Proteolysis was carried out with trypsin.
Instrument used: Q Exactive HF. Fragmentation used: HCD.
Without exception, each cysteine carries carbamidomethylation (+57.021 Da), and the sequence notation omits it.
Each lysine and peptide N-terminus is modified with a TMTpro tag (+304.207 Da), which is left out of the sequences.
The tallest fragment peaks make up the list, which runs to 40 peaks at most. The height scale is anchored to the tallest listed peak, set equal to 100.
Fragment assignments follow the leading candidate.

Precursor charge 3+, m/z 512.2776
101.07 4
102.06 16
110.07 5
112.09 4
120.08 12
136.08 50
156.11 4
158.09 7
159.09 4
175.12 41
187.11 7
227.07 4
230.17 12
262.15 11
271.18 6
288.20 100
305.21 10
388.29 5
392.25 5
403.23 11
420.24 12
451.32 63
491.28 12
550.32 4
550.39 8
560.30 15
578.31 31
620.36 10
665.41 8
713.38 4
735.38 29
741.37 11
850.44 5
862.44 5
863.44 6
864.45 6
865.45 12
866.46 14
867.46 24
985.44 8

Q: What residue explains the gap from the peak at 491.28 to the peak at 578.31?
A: A gap of 87.03 fits serine (S), residue mass 87.03.

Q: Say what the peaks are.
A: {"y1": 451.32, "y2": 550.39, "y3": 665.41, "b1": 420.24, "b2": 491.28, "b3": 578.31, "b4": 741.37, "b6": 985.44, "b3-H2O": 560.30, "a1": 392.25, "a3": 550.32, "a4": 713.38, "immonium E": 102.06, "immonium Y": 136.08, "tag ion": 305.21}

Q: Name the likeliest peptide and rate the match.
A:
1) DASYEDVK - very high, 99%

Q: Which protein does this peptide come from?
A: Glyceraldehyde-3-phosphate dehydrogenase GAPCP2, chloroplastic (GAPCP2, Q5E924), residues 334 to 341 (shared; other genes: 2).

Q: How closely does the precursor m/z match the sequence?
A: -4.0 ppm, based on a calculated m/z of 512.2797.

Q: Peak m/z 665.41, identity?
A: The ion y3 accounts for m/z 665.41: the last 3 residues (DVK), charge 1+.

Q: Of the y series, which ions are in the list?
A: y1, y2 and y3.